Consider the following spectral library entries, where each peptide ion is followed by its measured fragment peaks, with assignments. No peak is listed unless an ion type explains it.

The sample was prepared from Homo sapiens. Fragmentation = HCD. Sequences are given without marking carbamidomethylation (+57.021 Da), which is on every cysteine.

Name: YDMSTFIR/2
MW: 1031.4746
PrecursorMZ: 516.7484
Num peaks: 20
120.082 10 imm(F)
136.077 100 imm(Y)
158.093 4 y1-17
175.120 26 y1
219.082 2 int MS
251.104 33 a2
271.179 9 y2-17
279.099 37 b2
288.205 5 y2
318.148 4 int STF-18
336.158 2 int STF
418.248 5 y3-17
435.274 13 y3
536.323 24 y4
605.342 5 y5-18
623.356 54 y5
736.387 6 y6-18
754.396 76 y6
851.411 2 y7-18
869.424 23 y7
Probability: 99%